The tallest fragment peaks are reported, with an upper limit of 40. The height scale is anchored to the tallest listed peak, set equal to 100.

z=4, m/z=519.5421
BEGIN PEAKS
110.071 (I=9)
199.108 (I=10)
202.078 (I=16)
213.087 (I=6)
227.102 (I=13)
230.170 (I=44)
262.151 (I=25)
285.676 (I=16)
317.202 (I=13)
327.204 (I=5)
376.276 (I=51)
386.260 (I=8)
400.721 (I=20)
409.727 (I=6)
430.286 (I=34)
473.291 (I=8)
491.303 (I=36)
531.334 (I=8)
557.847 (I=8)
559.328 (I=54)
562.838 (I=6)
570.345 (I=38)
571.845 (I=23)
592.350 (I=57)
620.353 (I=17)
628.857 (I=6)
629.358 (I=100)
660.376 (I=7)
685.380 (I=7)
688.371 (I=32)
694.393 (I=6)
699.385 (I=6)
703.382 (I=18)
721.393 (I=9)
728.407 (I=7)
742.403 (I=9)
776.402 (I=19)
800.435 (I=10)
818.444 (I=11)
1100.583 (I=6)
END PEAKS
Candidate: (tmt)-SLEEPK(tmt)DPETDK(tmt) - confident, 99%
Modified residues: a TMT 6/10/11-plex tag on the N-terminus, a TMT 6/10/11-plex tag on K6 and a TMT 6/10/11-plex tag on K12; Theoretical neutral mass: 2074.1403 Da; Matched intensity: 83%; Cleavages seen: 10 of 11; From protein: Tryptophan--tRNA ligase (trpS, A0A5R9PQP6); Residues the ladder does not order: P5-K6
Fragment matches:
mz,ion
629.36,b7^2+
592.35,y3
559.33,b3
376.28,y1
230.17,cleaved tag
570.35,int PK(tmt)D
491.30,y2
430.29,b2
688.37,b4
571.85,b6^2+
400.72,y5-H2O^2+
703.38,y4-H2O
620.35,b7-H2O^2+
317.20,b1
227.10,int EP
818.44,y5
800.44,y5-H2O
199.11,int EP-CO
742.40,b9^2+
721.39,y4
473.29,y2-H2O
531.33,a3
660.38,a4
699.39,int EPK(tmt)D
409.73,y5^2+
694.39,y8^2+
562.84,b6-H2O^2+
213.09,int DP

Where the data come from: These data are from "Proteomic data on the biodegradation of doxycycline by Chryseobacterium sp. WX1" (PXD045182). Origin (species): Chryseobacterium sp. P567. Experimental condition: strain: WX1; material: cells; time: 24 h; medium: doxycycline degradation medium. Digestion was done with trypsin. Instrument: Orbitrap Exploris 480 (fragmentation by HCD).